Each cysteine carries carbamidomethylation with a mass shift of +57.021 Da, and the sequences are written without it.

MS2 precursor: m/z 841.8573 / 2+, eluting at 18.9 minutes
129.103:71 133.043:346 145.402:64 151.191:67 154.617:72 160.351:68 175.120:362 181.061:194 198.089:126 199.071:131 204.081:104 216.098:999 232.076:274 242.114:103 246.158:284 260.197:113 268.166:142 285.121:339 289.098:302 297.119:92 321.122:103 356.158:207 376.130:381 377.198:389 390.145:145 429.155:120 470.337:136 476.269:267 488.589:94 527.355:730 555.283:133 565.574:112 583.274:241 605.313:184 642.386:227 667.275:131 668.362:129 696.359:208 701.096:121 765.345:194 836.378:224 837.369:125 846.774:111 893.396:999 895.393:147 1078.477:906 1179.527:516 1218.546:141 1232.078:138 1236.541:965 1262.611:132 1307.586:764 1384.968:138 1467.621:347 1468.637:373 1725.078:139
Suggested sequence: SQCAGTGQGACEVMAR
Confidence in the match: 99%
Chemical formula: C63H107N23O25S3
Monoisotopic mass: 1681.6971 Da
Share of listed intensity explained: 65%
Bond coverage: 13 of 15
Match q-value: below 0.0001
Neutral mass: 1681.700 Da
Peak assignments: 175.120 y1, 246.158 y2, 377.198 y3, 476.269 y4, 605.313 y5, 765.345 y6, 836.378 y7, 893.396 y8, 1078.477 y10, 1179.527 y11, 1236.541 y12, 1307.586 y13, 1467.621 y14, 216.098 b2, 376.130 b3, 1218.546 y12-H2O, 198.089 b2-H2O, 199.071 b2-NH3, 429.155 b4-H2O, 204.081 internal CA-CO, 232.076 internal CA, 289.098 internal QC, 390.145 internal CAGT, 133.043 immonium C(cam)

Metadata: Apparently 1 µg total protein injected on a Q Exactive with a 12 cm column at room temperature; acetic acid may have been used in extraction. Protease: trypsin. Method used for fragmentation: HCD.